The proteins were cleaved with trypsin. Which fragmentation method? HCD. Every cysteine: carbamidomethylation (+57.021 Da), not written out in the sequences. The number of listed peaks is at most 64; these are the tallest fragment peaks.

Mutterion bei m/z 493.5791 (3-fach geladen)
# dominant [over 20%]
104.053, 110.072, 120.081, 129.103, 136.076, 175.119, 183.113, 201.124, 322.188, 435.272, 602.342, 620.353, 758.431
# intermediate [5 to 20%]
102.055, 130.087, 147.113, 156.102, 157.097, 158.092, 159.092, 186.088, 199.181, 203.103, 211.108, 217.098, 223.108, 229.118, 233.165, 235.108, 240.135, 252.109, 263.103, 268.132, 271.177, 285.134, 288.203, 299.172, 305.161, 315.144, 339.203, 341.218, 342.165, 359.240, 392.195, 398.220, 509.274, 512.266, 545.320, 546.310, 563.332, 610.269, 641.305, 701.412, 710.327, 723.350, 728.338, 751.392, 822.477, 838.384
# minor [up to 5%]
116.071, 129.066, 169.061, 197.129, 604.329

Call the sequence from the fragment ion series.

From precursor m/z 493.5791 and charge 3+, the neutral mass comes to 1477.715 Da.

Series: y; read from: C-terminus; start: water plus a proton (19.018):
y1 175.119: +156.101 = R
y2 322.188: +147.069 = F
y3 435.272: +113.084 = L/I
y4 563.332: +128.060 = Q
y5 620.353: +57.021 = G
y6 751.392: +131.039 = M
MH+ - last y ion: 727.33 = residues not identified by this step

b ladder, read from the N-terminal end, beginning with a proton (1.007):
b? 398.220: +397.213 = residues not identified by this step
b? 512.266: +114.046 = N
b? 641.305: +129.039 = E
b? 728.338: +87.033 = S

These steps get as far as (397.213 Da)NESMGQLFR, leaving the gaps open. L is written for L/I.

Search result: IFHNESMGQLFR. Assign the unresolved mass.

IFH weighs 397.211, for the gap of 397.213.
Peptide mass: 1477.714 Da (calculated).

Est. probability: 99%
Annotated peaks: 175.12: y1, 322.19: y2, 435.27: y3, 563.33: y4, 620.35: y5, 751.39: y6, 398.22: b3, 512.27: b4, 641.31: b5, 728.34: b6, 158.09: y1-NH3, 305.16: y2-NH3, 546.31: y4-NH3, 710.33: b6-H2O, 233.17: a2, 299.17: internal GQL, 102.06: immonium E, 104.05: immonium M, 110.07: immonium H, 120.08: immonium F
Probable co-eluting peptide: EVGVGWAIR/2 at m/z 493.78, with 229.12: b2, 288.20: y2, 359.24: y3, 545.32: y4, 602.34: y5, 701.41: y6, 758.43: y7